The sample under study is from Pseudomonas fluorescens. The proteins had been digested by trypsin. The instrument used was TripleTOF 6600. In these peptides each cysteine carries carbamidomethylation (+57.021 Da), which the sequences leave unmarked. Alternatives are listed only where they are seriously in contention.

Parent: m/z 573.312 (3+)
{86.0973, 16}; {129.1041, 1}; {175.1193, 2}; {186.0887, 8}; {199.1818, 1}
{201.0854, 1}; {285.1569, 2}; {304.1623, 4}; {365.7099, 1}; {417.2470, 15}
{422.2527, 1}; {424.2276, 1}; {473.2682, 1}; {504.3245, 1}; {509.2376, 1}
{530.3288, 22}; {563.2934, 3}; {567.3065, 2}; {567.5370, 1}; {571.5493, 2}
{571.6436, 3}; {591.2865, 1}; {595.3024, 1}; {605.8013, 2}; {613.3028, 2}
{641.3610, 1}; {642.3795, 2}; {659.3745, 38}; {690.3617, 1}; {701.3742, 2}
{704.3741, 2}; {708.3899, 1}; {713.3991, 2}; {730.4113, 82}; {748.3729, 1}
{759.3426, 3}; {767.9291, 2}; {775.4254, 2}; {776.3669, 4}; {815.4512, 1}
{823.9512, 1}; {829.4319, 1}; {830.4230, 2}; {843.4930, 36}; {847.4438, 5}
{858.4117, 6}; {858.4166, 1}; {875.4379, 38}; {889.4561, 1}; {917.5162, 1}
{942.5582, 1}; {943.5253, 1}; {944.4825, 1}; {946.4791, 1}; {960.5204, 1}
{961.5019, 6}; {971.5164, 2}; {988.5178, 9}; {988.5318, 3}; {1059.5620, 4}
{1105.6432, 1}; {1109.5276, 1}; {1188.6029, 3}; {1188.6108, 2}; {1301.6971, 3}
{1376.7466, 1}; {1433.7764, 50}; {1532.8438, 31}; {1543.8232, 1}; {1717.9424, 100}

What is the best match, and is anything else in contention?
* ANVGDRYVIAELLER [99%]

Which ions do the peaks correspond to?
175.1193 y1, 304.1623 y2, 417.2470 y3, 530.3288 y4, 659.3745 y5, 730.4113 y6, 365.7099 y6(2+), 843.4930 y7, 422.2527 y7(2+), 942.5582 y8, 1105.6432 y9, 1376.7466 y11, 1433.7764 y12, 1532.8438 y13, 823.9512 y14(2+), 186.0887 b2, 285.1569 b3, 613.3028 b6, 776.3669 b7, 875.4379 b8, 988.5178 b9, 1059.5620 b10, 1188.6029 b11, 1301.6971 b12, 1543.8232 b14, 641.3610 y5-18, 708.3899 y12-18(2+), 595.3024 b6-18, 759.3426 b7-17, 858.4117 b8-17, 748.3729 a7, 847.4438 a8, 567.3065 p-18(3+), 201.0854 internal AE, 86.0973 imm(L/I)

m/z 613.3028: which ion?
The ion b6 gives the peak at m/z 613.3028; it corresponds to the first 6 residues (ANVGDR), charge 1+.